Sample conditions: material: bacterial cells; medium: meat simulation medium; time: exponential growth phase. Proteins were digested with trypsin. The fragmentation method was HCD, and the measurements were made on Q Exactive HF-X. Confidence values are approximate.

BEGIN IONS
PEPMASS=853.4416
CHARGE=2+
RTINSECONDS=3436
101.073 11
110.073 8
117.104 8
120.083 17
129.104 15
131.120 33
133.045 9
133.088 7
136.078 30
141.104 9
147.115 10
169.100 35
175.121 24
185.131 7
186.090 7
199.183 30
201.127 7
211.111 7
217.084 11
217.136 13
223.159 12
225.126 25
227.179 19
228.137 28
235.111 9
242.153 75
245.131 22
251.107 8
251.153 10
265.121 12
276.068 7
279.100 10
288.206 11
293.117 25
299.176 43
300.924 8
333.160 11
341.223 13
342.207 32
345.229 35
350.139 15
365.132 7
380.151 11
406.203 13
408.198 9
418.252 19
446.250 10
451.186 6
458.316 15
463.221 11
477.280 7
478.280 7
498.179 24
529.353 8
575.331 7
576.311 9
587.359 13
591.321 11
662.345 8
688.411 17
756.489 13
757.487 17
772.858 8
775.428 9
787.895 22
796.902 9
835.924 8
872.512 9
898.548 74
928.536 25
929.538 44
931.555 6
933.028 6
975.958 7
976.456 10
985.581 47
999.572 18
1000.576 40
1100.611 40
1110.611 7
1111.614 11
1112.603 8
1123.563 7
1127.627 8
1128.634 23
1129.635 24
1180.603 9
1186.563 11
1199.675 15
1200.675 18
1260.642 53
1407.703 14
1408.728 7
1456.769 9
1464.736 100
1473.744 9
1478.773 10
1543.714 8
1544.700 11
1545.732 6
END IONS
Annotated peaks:
immonium Q: 101.07
immonium F: 120.08
immonium C(cam): 133.05
y1+: 175.12
b2-NH3+: 225.13
b2+: 242.15
y2+: 288.21
b3+: 299.18
internal QGF: 333.16
y3+: 345.23
internal GFC[Carbamidomethyl]: 365.13
a4+: 418.25
b4+: 446.25
y4+: 458.32
y5+: 587.36
y6+: 688.41
y14-H2O++: 787.90
y14++: 796.90
y8+: 898.55
y9+: 985.58
y10+: 1100.61
y11+: 1260.64
y12+: 1407.70
y13+: 1464.74
Call: IQGFC[Carbamidomethyl]DSPLTEIGIR
How sure: 99%
Other candidates: -
Calculated monoisotopic mass: 1704.8505 Da | Precursor mass error: +10.6 ppm | Share of listed intensity explained: 41% | Observed mass: 1704.869 Da
Looks chimeric with: LLDYAQAGDNIGALLR, charge 2, m/z 851.97; its peaks: b2+ 227.18, b3+ 342.21, y5+ 529.35, b5+ 576.31, y9+ 928.54, y10+ 999.57, y11+ 1127.63